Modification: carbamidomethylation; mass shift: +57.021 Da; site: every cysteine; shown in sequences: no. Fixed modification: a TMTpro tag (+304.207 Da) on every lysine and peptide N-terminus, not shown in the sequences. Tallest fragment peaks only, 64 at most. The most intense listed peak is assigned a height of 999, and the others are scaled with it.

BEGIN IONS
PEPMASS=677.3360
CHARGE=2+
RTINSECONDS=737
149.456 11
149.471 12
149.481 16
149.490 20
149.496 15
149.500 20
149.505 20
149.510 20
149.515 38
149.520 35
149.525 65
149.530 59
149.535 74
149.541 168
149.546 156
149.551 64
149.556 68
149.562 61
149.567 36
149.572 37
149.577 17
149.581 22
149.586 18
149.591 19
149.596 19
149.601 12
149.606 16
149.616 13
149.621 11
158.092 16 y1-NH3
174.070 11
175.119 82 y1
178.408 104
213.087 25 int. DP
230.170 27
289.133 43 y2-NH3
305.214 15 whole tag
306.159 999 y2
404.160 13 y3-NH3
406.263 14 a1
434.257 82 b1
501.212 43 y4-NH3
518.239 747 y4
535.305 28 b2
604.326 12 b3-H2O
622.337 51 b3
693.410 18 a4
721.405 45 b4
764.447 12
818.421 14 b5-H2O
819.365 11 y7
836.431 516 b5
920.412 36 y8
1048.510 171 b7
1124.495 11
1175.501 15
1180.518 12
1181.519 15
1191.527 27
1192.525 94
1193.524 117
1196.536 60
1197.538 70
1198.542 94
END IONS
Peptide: ETSVDPDMR - firm, 99%
PTMs: only the fixed ones | Monoisotopic mass: 1352.6567 Da | Precursor error: +0.6 ppm | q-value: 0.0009 | From protein: Sepiapterin reductase (SPR, P35270) | Protein positions: 211-219 | Observed mass: 1352.657 Da | Order not fixed by the main ion series: P6-D7

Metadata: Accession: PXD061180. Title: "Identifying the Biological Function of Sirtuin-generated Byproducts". Sampled organism(s): Homo sapiens. Recorded for this sample: strain: HCT116; material: cell lysate; extract: soluble fraction after 48-58 °C heat gradient; multiplexed treatments: water control, O-acetyl-ADP-ribose, ADP-ribose, nicotinamide, NAD, AMP (1 mM each). The proteins had been digested by trypsin. The instrument was Orbitrap Fusion Lumos, and the fragmentation method was HCD.